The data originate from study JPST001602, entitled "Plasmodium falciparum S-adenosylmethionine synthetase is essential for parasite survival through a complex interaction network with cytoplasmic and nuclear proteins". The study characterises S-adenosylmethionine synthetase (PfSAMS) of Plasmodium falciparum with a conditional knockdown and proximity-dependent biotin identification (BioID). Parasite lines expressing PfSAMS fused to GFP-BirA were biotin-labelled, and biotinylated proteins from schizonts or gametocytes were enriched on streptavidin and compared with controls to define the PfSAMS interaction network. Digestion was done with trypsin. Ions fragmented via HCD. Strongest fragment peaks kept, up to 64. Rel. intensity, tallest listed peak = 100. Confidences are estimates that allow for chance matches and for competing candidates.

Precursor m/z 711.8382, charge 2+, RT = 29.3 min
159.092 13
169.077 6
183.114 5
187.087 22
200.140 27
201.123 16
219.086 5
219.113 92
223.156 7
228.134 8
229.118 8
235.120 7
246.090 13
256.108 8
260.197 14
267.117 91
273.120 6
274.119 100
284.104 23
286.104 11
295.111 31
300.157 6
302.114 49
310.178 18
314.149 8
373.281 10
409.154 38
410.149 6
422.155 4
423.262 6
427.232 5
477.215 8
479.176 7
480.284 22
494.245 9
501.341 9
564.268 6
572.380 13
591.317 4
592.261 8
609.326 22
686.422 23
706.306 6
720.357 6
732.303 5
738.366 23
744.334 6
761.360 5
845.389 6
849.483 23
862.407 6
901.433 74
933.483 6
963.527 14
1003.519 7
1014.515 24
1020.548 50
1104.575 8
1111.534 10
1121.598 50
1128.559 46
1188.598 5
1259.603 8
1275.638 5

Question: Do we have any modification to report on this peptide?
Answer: The answer is no.

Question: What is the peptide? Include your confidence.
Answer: YMNIYEEGLYK
Conf.: 99%

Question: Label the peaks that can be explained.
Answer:
267.12,a2
295.11,b2
300.16,int(EGL)
310.18,y2
409.15,b3
422.16,int(YEE)
423.26,y3
479.18,int(YEEG)
480.28,y4
591.32,y5-H2O
609.33,y5
720.36,y6-H2O
738.37,y6
901.43,y7
1014.52,y8
1111.53,y9-NH3
1128.56,y9
1259.60,y10

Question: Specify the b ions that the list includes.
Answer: b2 and b3.

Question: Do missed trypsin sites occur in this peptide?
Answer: Missed cleavages: none.